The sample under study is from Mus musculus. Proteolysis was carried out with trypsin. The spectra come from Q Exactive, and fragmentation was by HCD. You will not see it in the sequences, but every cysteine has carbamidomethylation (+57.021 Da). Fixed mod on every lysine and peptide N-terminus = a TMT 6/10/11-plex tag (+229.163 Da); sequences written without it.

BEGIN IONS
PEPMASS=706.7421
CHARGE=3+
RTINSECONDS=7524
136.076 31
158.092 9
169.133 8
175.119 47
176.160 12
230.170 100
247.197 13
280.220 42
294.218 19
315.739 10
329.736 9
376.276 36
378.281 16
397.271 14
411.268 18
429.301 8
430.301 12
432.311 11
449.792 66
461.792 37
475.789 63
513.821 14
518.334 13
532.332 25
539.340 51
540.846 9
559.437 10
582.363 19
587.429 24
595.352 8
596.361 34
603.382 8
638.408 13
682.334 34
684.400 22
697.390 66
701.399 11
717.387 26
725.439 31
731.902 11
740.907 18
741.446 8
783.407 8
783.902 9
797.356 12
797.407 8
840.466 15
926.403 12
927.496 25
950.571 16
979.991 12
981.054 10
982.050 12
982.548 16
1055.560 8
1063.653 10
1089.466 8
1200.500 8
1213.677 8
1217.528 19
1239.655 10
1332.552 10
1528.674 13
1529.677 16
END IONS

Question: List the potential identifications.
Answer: KAYELQSDSVYK
Chance of being right: 0.99

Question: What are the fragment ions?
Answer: intact tag at 230.170; b8++ at 697.390; b4++ at 475.789; y2 at 539.340; y1 at 376.276; b6++ at 596.361; y4 at 725.439; immonium Y at 136.076; y6 at 927.496; b5++ at 532.332; b1 at 587.429; b1++ at 294.218; b9++ at 740.907; b3++ at 411.268; b4 at 950.571; y5 at 840.466; y3 at 638.408; b9-H2O++ at 731.902; b5 at 1063.653; a1 at 559.437; b2++ at 329.736; y7 at 1055.560
Probable co-eluting peptide: KPVDQYEDCYLAR (3+), giving y1 at 175.119; y5 at 682.334; y6 at 797.356; y7 at 926.403; y8 at 1089.466; y9 at 1217.528; y10 at 1332.552; y12 at 1528.674